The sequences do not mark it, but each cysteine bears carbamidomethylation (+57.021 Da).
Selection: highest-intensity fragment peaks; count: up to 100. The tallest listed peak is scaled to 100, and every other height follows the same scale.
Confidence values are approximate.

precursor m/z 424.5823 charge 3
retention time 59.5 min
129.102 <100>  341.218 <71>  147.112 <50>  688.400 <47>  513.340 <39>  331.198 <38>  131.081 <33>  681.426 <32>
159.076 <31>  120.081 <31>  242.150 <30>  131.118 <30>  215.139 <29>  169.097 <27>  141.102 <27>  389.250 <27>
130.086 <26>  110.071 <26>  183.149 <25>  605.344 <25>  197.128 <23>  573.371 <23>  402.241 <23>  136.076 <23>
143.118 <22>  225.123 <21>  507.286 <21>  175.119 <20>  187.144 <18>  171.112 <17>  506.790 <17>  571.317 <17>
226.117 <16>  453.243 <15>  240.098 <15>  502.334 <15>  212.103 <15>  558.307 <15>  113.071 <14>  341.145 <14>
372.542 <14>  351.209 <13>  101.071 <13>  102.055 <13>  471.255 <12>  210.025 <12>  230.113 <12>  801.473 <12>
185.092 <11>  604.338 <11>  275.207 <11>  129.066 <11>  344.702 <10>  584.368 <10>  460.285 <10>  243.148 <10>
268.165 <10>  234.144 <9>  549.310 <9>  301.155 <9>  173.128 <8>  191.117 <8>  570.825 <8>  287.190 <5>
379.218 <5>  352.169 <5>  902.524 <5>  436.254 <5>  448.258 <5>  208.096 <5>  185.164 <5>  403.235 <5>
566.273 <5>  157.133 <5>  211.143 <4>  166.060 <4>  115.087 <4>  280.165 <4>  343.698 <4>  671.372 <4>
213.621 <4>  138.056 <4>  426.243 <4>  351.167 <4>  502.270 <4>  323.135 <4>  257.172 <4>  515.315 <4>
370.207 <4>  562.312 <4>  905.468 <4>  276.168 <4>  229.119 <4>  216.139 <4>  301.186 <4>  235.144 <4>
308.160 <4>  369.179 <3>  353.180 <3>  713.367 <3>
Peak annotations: y1-18 129.102, y1 147.112, y6 688.400, b2 242.150, y3 389.250, y1-17 130.086, y5 573.371, b2-17 225.123, y9-17^2 507.286, y9-18^2 506.790, y10-17^2 571.317, b4-18 453.243, y4 502.334, imm. Q 101.071, b4 471.255, y7 801.473, y2 275.207, y6^2 344.702, y10-18^2 570.825, y5^2 287.190, y8 902.524, y6-17 671.372, b3 370.207, b3-17 353.180
Match: LQQTLN[Deamidated]ALNKK
Confidence: very strong
Chemical formula: C55H98N16O18 | Theoretical neutral mass: 1270.7245 Da | Error: +0.4 ppm | Protein: Ras GTPase-activating-like protein IQGAP2 (IQGAP2, Q13576) | Protein's organism: Homo sapiens | Observed mass: 1270.725 Da

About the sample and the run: In terms of species, the sample is from Homo sapiens. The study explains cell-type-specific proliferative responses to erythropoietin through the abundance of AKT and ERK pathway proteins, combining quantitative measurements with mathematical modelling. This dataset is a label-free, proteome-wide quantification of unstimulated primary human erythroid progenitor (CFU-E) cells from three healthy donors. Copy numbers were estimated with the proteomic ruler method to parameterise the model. Sample conditions: strain: primary erythroid progenitor (CFU-E) cells; material: whole cell lysate; clinical group: healthy donor; treatment: unstimulated, growth factor deprived; method: label-free LC-MS/MS, Q Exactive. The enzyme used for digestion was trypsin. Ion dissociation was performed by HCD.